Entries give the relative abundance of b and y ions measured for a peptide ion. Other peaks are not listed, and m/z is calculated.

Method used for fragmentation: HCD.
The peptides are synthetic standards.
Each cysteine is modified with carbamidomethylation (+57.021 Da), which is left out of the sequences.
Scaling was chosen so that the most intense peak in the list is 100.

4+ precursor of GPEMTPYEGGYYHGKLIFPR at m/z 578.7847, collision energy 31
```
pk 155.08 14 [b2]
pk 175.12 4 [y1]
pk 272.17 9 [y2]
pk 284.12 20 [b3]
pk 415.16 4 [b4]
pk 415.77 2 [y7²⁺]
pk 419.24 17 [y3]
pk 450.92 2 [y11³⁺]
pk 469.92 5 [y12³⁺]
pk 484.30 18 [y8²⁺]
pk 516.21 16 [b5]
pk 532.32 10 [y4]
pk 565.83 13 [y9²⁺]
pk 599.64 22 [y15³⁺]
pk 613.27 14 [b6]
pk 633.32 7 [y16³⁺]
pk 645.41 13 [y5]
pk 647.36 7 [y10²⁺]
pk 675.87 18 [y11²⁺]
pk 704.38 100 [y12²⁺]
pk 768.90 54 [y13²⁺]
pk 773.50 5 [y6]
pk 776.33 7 [b7]
pk 830.52 26 [y7]
pk 850.43 20 [y14²⁺]
pk 898.96 11 [y15²⁺]
pk 967.58 11 [y8]
pk 1130.65 3 [y9]
```

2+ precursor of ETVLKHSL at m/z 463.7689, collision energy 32
```
pk 110.07 62 [H immonium]
pk 132.10 52 [y1]
pk 219.13 47 [y2]
pk 231.10 26 [b2]
pk 299.19 5 [y5²⁺]
pk 330.17 8 [b3]
pk 348.72 17 [y6²⁺]
pk 354.71 5 [b6²⁺]
pk 356.19 100 [y3]
pk 398.22 31 [b7²⁺]
pk 399.25 20 [y7²⁺]
pk 484.29 61 [y4]
pk 597.37 67 [y5]
pk 696.44 38 [y6]
pk 708.40 4 [b6]
pk 795.44 13 [b7]
pk 797.49 48 [y7]
```

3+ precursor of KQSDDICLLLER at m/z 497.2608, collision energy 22
```
pk 175.12 6 [y1]
pk 209.13 2 [y3²⁺]
pk 265.67 14 [y4²⁺]
pk 287.63 2 [b5²⁺]
pk 304.16 21 [y2]
pk 322.21 8 [y5²⁺]
pk 344.17 11 [b6²⁺]
pk 402.23 30 [y6²⁺]
pk 417.25 91 [y3]
pk 424.18 29 [b7²⁺]
pk 458.77 2 [y7²⁺]
pk 480.73 17 [b8²⁺]
pk 530.33 100 [y4]
pk 537.27 8 [b9²⁺]
pk 574.25 48 [b5]
pk 643.41 74 [y5]
pk 687.33 59 [b6]
pk 803.44 29 [y6]
pk 847.36 34 [b7]
pk 960.45 26 [b8]
pk 1073.53 3 [b9]
```

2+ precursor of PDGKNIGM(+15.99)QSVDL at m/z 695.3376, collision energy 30
```
pk 132.10 11 [y1]
pk 213.09 32 [b2]
pk 247.13 57 [y2]
pk 270.11 9 [b3]
pk 346.20 12 [y3]
pk 398.20 20 [b4]
pk 433.23 9 [y4]
pk 479.23 22 [b9²⁺]
pk 512.25 24 [b5]
pk 522.74 51 [b10²⁺]
pk 561.29 9 [y5]
pk 572.28 21 [b11²⁺]
pk 625.33 60 [b6]
pk 629.79 100 [b12²⁺]
pk 682.35 14 [b7]
pk 708.32 5 [y6]
pk 829.39 20 [b8]
pk 957.45 16 [b9]
pk 1044.48 16 [b10]
pk 1143.55 10 [b11]
pk 1177.59 8 [y11]
pk 1258.57 6 [b12]
pk 1292.62 12 [y12]
```

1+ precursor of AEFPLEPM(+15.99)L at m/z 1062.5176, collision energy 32
```
pk 201.09 4 [b2]
pk 279.14 14 [y2]
pk 348.16 4 [b3]
pk 376.19 100 [y3]
pk 445.21 4 [b4]
pk 505.23 2 [y4]
pk 558.29 3 [b5]
pk 687.33 7 [b6]
pk 715.37 10 [y6]
pk 862.44 3 [y7]
```

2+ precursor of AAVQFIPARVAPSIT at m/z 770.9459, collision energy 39
```
pk 120.07 2 [y1]
pk 143.08 14 [b2]
pk 242.15 19 [b3]
pk 370.21 11 [b4]
pk 417.23 11 [y4]
pk 488.27 3 [y5]
pk 517.28 9 [b5]
pk 630.36 2 [b6]
pk 743.44 2 [y7]
pk 814.48 3 [y8]
pk 911.53 100 [y9]
pk 954.55 6 [b9]
pk 1024.61 29 [y10]
pk 1053.62 4 [b10]
pk 1124.66 6 [b11]
pk 1171.68 29 [y11]
pk 1299.74 7 [y12]
pk 1308.74 1 [b13]
```